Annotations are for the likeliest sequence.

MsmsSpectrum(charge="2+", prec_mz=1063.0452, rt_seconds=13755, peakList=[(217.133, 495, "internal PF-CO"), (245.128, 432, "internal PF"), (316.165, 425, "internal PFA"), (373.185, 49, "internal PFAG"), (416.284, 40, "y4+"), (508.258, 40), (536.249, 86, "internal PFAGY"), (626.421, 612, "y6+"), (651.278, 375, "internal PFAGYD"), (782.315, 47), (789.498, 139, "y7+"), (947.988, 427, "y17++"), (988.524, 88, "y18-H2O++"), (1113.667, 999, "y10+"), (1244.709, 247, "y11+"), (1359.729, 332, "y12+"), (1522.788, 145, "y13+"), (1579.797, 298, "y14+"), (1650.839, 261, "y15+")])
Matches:
- MVPFAGYDMPVQYPLGVLK	almost certain
Chemical formula: C101H153N21O25S2
Monoisotopic mass: 2124.0788 Da
Explained intensity: 98%
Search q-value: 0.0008
Stretches of unproven order: M1-V2, P3-F4, P10-Q12, P14-L15, G16-K19

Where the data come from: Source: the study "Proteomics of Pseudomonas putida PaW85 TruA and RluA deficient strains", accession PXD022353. The biological source of the sample is Pseudomonas putida KT2440. Experimental condition: strain: PaW85 (KT2440 isogenic); material: whole cells; genotype: wild type; medium: M9 glucose + casamino acids; time: mid-log phase. Proteolysis: trypsin. The instrument was LTQ Orbitrap XL.